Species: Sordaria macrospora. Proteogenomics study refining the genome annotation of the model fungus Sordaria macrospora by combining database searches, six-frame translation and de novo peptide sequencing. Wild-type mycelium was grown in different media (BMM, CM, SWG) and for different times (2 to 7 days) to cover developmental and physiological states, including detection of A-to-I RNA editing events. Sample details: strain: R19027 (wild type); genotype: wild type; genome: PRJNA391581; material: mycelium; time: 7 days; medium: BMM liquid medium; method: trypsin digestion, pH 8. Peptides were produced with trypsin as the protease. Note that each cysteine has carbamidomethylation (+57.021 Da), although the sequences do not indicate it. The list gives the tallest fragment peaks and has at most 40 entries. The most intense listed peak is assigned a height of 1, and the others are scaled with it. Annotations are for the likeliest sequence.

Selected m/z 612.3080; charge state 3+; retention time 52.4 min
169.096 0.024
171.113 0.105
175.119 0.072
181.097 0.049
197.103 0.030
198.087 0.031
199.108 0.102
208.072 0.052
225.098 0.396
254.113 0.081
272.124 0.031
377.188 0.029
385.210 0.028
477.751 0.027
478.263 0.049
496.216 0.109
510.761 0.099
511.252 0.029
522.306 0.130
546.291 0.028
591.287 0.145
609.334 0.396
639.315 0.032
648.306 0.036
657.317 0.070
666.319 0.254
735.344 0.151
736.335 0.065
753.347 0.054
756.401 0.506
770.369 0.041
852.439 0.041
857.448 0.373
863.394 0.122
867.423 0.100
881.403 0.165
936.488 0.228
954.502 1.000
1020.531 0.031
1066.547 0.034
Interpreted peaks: 171.113 int(LG), 175.119 y1, 181.097 int(PT-H2O), 197.103 a2, 199.108 int(PT), 225.098 b2, 254.113 int(PSS-H2O), 272.124 int(PSS), 385.210 int(PSSL), 477.751 y8^2, 496.216 b5, 522.306 y4, 591.287 b6-H2O, 609.334 y5, 648.306 b7-H2O, 657.317 b13^2, 666.319 b7, 735.344 b8-H2O, 753.347 b8, 756.401 y6, 857.448 y7, 863.394 b9-H2O, 881.403 b9, 936.488 y8-H2O, 954.502 y8
ID: SHPSSLGSQPTFSSLFR
Conf.: 99%
Chemical formula: C81H123N23O26; Calculated monoisotopic mass: 1833.9010 Da; Precursor mass error: +0.7 ppm; Bonds covered: 10 of 16; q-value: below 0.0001; Source protein: SHSP domain-containing protein (SMACR_09240, A0A8S8ZPG0); Residues: 10-26; Protein's organism: Sordaria macrospora; Specificity: one end was not made by the enzyme; Order not shown by the fragments: S1-H2, P3-S5, L6-G7, S14-F16